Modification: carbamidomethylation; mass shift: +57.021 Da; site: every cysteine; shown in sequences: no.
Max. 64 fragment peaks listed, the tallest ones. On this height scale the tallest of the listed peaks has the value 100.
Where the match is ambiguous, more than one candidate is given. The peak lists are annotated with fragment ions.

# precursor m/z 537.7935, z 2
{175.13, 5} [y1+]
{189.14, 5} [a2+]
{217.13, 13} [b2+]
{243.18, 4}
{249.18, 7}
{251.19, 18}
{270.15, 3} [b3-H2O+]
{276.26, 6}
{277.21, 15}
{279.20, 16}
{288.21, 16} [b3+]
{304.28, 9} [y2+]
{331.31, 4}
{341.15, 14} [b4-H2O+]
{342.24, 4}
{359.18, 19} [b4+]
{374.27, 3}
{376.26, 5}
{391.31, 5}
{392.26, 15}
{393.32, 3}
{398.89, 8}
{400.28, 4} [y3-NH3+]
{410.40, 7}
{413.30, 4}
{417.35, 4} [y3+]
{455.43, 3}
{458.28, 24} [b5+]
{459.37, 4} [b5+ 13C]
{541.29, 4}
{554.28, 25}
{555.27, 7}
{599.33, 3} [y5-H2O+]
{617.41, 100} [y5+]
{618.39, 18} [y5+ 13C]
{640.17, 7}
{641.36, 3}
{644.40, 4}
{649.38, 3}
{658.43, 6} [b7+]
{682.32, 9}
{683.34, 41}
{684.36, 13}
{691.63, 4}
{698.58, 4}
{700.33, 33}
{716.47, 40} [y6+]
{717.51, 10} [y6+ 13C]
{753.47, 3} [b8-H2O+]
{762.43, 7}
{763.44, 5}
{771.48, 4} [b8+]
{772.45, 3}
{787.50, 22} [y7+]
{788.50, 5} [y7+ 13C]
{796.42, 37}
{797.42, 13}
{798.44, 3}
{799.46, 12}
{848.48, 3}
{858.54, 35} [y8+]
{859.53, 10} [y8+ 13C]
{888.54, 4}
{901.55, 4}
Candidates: {"SEAAVSILER": "secure"}
Calculated monoisotopic mass: 1073.5717 Da
Precursor mass error: +0.7 ppm
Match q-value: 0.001
Neutral mass: 1073.572 Da
Order not fixed by the main ion series: S1-E2, S6-I7

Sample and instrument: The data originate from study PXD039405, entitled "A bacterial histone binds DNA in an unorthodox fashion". Conditions of this sample: organism: Bdellovibrio bacteriovorus; material: cells; extract: sucrose gradient top fraction (soluble cytosolic proteins); method: LTQ Orbitrap Velos, CID, 120 min stepped gradient. Peptides were generated by digestion with trypsin. Precursors were fragmented using CID. MS2 resolution: low (0.5 m/z tolerance).